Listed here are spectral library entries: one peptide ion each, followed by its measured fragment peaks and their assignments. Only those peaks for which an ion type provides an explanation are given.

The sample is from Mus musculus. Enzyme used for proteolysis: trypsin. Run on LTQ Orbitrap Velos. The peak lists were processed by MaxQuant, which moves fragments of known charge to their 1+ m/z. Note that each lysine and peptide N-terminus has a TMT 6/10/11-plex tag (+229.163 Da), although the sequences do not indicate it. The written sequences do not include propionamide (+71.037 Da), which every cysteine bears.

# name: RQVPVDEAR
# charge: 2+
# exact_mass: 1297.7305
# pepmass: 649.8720
m/z                Relative intensity Ion
1298.7313          1.000              p
924.5418           0.693              b(6)
175.1180           0.587              y(1)
246.1546           0.563              y(2)
375.1969           0.466              y(3)
230.1687           0.294              cleaved tag
596.3658           0.180              b(3)-17
1053.5856          0.177              b(7)
158.0916           0.149              y(1)-17
907.5106           0.147              b(6)-17
913.4670           0.143              y(8)
386.2701           0.141              b(1)
686.3395           0.123              y(6)
497.3028           0.108              b(2)-17
527.2961           0.087              b(7)(2+)
112.0863           0.076              immonium R-17
229.1283           0.070              y(2)-17
585.4001           0.068              a(3)
312.1548           0.062              PVD internal
613.3939           0.058              b(3)
514.3274           0.053              b(2)
896.4436           0.050              y(8)-17
102.0544           0.043              immonium E
1025.5837          0.041              a(7)
157.1063           0.034              y(1)-18
Posterior probability: 0.99

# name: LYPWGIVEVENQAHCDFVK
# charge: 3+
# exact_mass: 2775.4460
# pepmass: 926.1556
m/z                Relative intensity Ion
2776.4395          1.000              p
1048.5417          0.374              y(6)
911.4835           0.340              y(5)
506.3156           0.252              b(2)
959.5526           0.214              b(6)
1187.6628          0.166              b(8)
2271.1311          0.165              y(17)
343.2529           0.162              b(1)
737.4375           0.160              y(4)
1058.6252          0.149              b(7)
846.4686           0.148              b(5)
110.0708           0.146              immonium H
376.2747           0.146              y(1)
622.4127           0.128              y(3)
1119.5750          0.123              y(7)
230.1694           0.097              cleaved tag
1415.7640          0.097              b(10)
1286.7314          0.094              b(9)
681.3496           0.071              y(9)(2+)
1490.7177          0.069              y(10)
475.3412           0.069              y(2)
2434.1931          0.062              y(18)
1728.9092          0.057              b(13)
1361.6748          0.056              y(9)
2155.0413          0.051              b(16)
315.2569           0.049              a(1)
229.1172           0.045              VE internal
560.2907           0.044              y(7)(2+)
1529.8085          0.040              b(11)
1657.8751          0.039              b(12)
478.3186           0.039              a(2)
789.4478           0.034              b(4)
1817.9053          0.034              y(13)
1865.9749          0.033              b(14)
1151.5677          0.033              b(17)(2+)
1247.6378          0.031              y(8)
1589.7853          0.024              y(11)
1718.8394          0.023              y(12)
1987.9886          0.022              y(15)
209.1024           0.022              AH internal
1201.1003          0.021              b(18)(2+)
243.1086           0.019              NQ internal
454.2457           0.018              PWGI internal
1127.5427          0.016              y(17)-17(2+)
1020.5193          0.016              b(15)(2+)
341.1602           0.016              PWG internal
2174.0996          0.015              y(16)
Posterior probability: 0.99

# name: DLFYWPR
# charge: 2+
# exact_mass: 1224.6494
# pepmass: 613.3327
m/z                Relative intensity Ion
605.3463           1.000              b(3)
159.0907           0.987              immonium W
255.1434           0.711              y(2)-17
768.4091           0.638              b(4)
1225.6519          0.600              p
881.4618           0.569              y(6)
458.2813           0.410              b(2)
136.0747           0.401              immonium Y
345.1949           0.401              b(1)
272.1703           0.359              y(2)
230.1685           0.347              cleaved tag
175.1179           0.322              y(1)
740.4121           0.306              a(4)
120.0800           0.178              immonium F
577.3497           0.165              a(3)
441.2227           0.138              y(3)-17
430.2834           0.131              a(2)
158.0917           0.114              y(1)-17
112.0861           0.100              immonium R-17
926.4860           0.086              a(5)
621.3140           0.077              y(4)
261.1574           0.076              LF internal
954.4862           0.061              b(5)
Posterior probability: 0.99

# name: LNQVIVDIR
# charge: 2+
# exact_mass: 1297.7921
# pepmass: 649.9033
m/z                Relative intensity Ion
288.2034           1.000              y(2)
175.1192           0.259              y(1)
1011.6065          0.208              b(7)
585.3566           0.189              b(3)
684.4258           0.176              b(4)
1298.8029          0.104              p
797.5095           0.100              b(5)
343.2560           0.085              b(1)
315.2596           0.074              a(1)
457.2964           0.066              b(2)
956.5546           0.061              y(8)
271.1771           0.057              y(2)-17
656.4280           0.052              a(4)
557.3613           0.050              a(3)
243.1092           0.044              NQ internal
158.0930           0.040              y(1)-17
342.1785           0.031              NQV internal
201.1245           0.029              DI-28 internal
994.5751           0.019              b(7)-17
714.4473           0.018              y(6)
842.5113           0.017              y(7)
896.5729           0.017              b(6)
403.2299           0.015              y(3)
386.2034           0.015              y(3)-17
615.3813           0.015              y(5)
455.2622           0.015              NQVI internal
429.3036           0.012              a(2)
328.1882           0.012              IVD internal
229.1180           0.011              DI internal
101.0705           0.011              immonium Q
213.1604           0.010              VI internal
Posterior probability: 0.99